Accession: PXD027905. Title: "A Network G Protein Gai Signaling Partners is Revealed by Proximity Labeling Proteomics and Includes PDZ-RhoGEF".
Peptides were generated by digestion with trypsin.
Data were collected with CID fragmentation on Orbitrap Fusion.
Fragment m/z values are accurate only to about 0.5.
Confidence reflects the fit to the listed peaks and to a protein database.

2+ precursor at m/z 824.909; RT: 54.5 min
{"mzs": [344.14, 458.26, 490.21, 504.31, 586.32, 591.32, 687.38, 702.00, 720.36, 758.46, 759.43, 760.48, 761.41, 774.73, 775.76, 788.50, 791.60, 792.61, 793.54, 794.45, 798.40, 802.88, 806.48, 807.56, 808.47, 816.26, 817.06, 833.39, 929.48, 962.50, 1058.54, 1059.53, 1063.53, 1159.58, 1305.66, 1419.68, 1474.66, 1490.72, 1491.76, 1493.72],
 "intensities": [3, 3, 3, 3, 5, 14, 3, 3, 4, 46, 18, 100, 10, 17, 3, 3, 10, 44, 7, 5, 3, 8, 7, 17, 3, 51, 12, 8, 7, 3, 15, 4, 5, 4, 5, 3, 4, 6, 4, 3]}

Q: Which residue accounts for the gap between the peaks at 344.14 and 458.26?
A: A residue mass of 114.04, that of asparagine (N), matches the observed gap of 114.12.

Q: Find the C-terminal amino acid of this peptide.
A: R (arginine).

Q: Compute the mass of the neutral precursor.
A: 1647.803 Da [(m/z − 1.00728) × 2].

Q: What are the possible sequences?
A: (+229.16)-NNQTELETSNNR 0.99

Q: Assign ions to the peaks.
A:
1058.54 → b7
591.32 → y5
833.39 → y7
929.48 → b6
1305.66 → y11
586.32 → b3
1063.53 → y9
720.36 → y6
1159.58 → b8
1474.66 → b11
1059.53 → b7 isotope
962.50 → y8
458.26 → b2
344.14 → b1
687.38 → b4
798.40 → b5-H2O
490.21 → y4
788.50 → a5

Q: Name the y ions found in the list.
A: y4, y5, y6, y7, y8, y9 and y11.

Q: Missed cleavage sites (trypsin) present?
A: No missed cleavages.

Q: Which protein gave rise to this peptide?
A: Zinc finger and BTB domain-containing protein 11 (ZBTB11, O95625), residues 418 to 429.